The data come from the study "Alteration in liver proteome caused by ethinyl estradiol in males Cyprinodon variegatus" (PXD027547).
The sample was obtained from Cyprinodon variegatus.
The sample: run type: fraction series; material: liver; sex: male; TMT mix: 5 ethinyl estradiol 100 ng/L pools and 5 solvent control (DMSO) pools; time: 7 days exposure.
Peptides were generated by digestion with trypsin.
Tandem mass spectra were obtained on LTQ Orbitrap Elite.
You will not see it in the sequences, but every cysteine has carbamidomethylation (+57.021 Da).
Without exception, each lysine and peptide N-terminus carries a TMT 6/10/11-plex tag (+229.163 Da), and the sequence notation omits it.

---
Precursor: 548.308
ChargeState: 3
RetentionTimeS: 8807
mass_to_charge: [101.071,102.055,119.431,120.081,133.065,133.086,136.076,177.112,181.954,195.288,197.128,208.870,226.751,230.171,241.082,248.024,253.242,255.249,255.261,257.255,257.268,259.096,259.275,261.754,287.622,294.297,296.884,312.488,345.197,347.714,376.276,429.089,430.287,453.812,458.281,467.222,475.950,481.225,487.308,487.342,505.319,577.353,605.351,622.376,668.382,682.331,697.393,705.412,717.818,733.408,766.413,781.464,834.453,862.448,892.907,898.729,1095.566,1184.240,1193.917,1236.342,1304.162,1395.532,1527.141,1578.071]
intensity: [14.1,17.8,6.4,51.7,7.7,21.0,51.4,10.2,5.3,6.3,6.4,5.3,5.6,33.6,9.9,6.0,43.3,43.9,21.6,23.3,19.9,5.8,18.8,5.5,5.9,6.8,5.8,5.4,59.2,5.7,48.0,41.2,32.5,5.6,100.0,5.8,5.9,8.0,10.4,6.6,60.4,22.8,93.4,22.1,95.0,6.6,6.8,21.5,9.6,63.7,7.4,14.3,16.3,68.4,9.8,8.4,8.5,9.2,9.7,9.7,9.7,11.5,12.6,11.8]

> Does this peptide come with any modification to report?
No reportable modification.

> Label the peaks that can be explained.
376.276: y1+ +K
505.319: y2+ +E
668.382: y3+ +Y
781.464: y4+ +I
345.197: b1+ +D
458.281: b2+ +I
605.351: b3+ +F
733.408: b4+ +Q
862.448: b5+ +E
487.308: y2-H2O+
430.287: a2+
577.353: a3+
705.412: a4+
834.453: a5+
101.071: imm. Q
102.055: imm. E
120.081: imm. F
136.076: imm. Y
230.171: tag ion

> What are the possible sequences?
#1 DIFQEIYEK (confidence 99%)

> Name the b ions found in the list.
b1, b2, b3, b4 and b5.